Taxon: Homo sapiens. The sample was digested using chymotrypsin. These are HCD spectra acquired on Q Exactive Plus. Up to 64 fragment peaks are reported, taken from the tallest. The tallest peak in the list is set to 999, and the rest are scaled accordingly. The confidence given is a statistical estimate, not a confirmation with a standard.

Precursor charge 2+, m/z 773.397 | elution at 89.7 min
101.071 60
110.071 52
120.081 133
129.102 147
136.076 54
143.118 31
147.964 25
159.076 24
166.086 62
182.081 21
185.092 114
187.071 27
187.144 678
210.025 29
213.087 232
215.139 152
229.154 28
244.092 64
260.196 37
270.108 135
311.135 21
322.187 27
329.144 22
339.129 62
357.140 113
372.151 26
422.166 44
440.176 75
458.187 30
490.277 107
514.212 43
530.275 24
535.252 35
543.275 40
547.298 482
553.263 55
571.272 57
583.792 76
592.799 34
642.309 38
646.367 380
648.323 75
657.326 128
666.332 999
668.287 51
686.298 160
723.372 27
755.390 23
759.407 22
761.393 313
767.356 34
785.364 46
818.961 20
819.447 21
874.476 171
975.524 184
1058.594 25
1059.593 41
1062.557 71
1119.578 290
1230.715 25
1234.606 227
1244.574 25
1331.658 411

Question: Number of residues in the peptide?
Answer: It contains 15 residues.

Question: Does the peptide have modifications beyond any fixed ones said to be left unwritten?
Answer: The answer is no.

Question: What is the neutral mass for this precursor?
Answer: The neutral mass is 1544.779 Da, from (m/z − 1.00728) × 2.

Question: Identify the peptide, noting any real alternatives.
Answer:
#1 TLPDGSTLDVGPARF (confidence 99%)

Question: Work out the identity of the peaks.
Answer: 120.081 immonium F; 166.086 y1; 185.092 int PD-CO; 187.144 a2; 213.087 int PD; 215.139 b2; 270.108 int PDG; 322.187 y2; 357.140 int PDGS; 458.187 int PDGST; 490.277 y4; 530.275 y5-NH3; 543.275 a6; 547.298 y5; 553.263 b6-H2O; 571.272 b6; 646.367 y6; 657.326 y13-H2O 2+; 666.332 y13 2+; 761.393 y7; 874.476 y8; 975.524 y9; 1062.557 y10; 1119.578 y11; 1234.606 y12; 1331.658 y13

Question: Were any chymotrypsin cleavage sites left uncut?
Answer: The enzyme failed to cut after L8, giving a count of 1.

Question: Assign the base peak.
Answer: m/z 666.332 corresponds to y13 2+, i.e. the last 13 residues (PDGSTLDVGPARF), charge 2+.